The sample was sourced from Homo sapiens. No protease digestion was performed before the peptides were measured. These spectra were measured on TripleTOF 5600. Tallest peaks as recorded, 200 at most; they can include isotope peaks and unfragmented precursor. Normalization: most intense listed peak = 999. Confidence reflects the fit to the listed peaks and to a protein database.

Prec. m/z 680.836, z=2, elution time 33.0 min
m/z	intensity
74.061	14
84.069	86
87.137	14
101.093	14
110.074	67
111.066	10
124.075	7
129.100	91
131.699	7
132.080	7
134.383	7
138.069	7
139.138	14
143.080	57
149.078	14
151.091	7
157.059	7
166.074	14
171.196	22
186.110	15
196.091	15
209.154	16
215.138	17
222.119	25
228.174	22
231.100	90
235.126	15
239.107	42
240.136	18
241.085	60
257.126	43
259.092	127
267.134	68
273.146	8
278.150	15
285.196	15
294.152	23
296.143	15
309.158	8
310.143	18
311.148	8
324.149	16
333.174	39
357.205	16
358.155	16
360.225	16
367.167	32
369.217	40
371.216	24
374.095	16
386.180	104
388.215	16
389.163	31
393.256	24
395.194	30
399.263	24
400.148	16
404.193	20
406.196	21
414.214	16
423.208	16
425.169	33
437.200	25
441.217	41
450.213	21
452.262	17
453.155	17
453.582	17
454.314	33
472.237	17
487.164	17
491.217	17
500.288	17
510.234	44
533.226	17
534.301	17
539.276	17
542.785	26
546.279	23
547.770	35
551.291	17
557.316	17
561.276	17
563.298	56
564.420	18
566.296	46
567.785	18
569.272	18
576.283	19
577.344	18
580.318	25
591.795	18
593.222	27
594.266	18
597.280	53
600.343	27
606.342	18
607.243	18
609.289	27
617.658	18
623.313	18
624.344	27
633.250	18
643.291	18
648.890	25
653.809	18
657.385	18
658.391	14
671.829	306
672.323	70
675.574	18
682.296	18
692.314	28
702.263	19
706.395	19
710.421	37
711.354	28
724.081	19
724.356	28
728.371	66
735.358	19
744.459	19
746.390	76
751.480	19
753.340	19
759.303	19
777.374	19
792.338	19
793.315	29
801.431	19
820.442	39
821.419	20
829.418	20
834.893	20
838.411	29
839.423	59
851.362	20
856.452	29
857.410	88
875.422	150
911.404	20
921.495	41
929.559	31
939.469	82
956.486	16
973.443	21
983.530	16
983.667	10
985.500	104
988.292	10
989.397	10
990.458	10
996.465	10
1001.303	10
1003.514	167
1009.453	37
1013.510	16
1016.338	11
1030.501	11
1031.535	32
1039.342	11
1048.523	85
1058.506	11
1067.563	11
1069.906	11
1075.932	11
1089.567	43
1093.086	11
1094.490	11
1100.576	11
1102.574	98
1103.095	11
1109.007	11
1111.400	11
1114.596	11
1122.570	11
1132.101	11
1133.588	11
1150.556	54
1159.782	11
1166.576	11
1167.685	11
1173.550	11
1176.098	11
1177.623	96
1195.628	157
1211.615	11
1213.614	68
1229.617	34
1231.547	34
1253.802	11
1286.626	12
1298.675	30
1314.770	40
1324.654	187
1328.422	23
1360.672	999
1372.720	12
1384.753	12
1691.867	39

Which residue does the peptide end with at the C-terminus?
Phenylalanine, written F.

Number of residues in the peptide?
Residue count: 11.

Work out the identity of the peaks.
267.134,y2
404.193,y3
746.390,y6
875.422,y7
1003.514,y8
1102.574,y9
259.092,b2
358.155,b3
728.371,b6
856.452,b7
547.770,b9²⁺
386.180,y3-H2O
857.410,y7-H2O
985.500,y8-H2O
542.785,y9-H2O²⁺
1213.614,y10-H2O
241.085,b2-H2O
597.280,b5-H2O
711.354,b6-NH3
839.423,b7-NH3
939.469,b8-H2O
231.100,a2
671.829,parent-H2O²⁺
1360.672,parent
472.237,ELQT internal
74.061,Imm-T
110.074,Imm-H

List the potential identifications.
EEVKELQTHTF
Est. probability: 99%

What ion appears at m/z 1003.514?
The peak at m/z 1003.514 is the ion y8, which here means the last 8 residues (KELQTHTF), charge 1+.